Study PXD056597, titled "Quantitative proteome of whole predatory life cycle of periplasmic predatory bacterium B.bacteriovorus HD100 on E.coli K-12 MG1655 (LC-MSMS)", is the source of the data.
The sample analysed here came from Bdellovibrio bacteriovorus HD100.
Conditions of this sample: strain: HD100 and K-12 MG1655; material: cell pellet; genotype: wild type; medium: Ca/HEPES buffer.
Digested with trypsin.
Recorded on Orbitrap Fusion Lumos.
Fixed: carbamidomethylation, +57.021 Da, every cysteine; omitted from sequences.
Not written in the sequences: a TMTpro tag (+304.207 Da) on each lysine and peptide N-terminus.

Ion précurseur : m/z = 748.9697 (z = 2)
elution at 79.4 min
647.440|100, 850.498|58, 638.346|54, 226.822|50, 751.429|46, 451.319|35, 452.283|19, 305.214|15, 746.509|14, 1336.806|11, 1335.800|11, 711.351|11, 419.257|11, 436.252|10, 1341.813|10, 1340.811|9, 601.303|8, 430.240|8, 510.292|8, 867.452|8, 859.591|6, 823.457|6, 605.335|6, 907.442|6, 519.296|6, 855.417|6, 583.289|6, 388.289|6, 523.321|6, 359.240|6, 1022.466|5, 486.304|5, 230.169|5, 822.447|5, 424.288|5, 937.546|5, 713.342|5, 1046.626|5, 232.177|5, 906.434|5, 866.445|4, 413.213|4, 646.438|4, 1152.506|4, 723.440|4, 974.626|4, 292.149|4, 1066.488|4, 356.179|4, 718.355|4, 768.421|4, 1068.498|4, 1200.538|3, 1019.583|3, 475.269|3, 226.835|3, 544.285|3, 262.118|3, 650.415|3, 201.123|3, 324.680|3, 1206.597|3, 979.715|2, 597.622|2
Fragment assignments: 451.32: y1+ | 647.44: y3+ | 746.51: y4+ | 859.59: y5+ | 974.63: y6+ | 452.28: b1+ | 523.32: b2+ | 638.35: b3+ | 751.43: b4+ | 850.50: b5+ | 1046.63: b7+ | 424.29: a1+ | 723.44: a4+ | 305.21: whole tag
Possible identities:
1. FADIVPVK (firm)
Elemental formula: C59[13C]14H119N11[15N]4O17
Monoisotopic mass: 1495.9259 Da
Bonds covered: 6 of 7
Protein: Penicillin-binding protein 1A (mrcA, Q6MRC8)
Species: Bdellovibrio bacteriovorus
Residues the ladder does not order: P6-V7
Apparently also in the isolation window: MM[+15.9949]QFMTMDGTFGNPASR, 3+, precursor 748.01. Ions: 430.24: y4+ | 544.29: y5+ | 583.29: b2+ | 601.30: y6+ | 711.35: b3+ | 1152.51: y11+